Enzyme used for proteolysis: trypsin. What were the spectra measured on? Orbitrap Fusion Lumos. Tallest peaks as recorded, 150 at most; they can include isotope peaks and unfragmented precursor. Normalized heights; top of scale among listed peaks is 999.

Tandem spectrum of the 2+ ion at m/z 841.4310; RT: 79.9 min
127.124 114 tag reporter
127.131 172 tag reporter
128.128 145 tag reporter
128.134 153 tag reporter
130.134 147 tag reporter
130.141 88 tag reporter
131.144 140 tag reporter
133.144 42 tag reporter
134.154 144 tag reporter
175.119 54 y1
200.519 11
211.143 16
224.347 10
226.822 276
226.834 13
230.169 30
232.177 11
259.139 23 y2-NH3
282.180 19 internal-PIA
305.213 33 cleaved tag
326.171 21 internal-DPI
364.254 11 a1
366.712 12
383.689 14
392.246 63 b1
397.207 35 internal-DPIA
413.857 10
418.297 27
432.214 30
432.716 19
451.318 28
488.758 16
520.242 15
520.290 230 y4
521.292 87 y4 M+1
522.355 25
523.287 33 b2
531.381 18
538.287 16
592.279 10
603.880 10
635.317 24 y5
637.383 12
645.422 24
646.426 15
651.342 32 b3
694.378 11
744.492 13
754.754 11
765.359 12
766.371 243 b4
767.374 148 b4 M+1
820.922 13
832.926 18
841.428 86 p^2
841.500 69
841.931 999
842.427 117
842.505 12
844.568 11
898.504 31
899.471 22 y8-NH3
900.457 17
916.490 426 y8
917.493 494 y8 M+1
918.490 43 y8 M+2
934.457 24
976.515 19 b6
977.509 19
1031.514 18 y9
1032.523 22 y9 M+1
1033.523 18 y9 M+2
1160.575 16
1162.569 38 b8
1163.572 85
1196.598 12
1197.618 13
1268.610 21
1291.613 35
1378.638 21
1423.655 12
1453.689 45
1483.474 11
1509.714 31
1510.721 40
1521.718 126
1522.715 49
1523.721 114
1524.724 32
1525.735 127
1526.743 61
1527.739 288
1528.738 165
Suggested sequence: (+304.21)-SMQDPIADMLTR (99%)
Monoisotopic mass: 1680.8500 Da
Error: -1.5 ppm
Intensity explained: 50%
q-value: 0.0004
Precursor neutral mass: 1680.847 Da
Residues the ladder does not order: P5-I6, M9-T11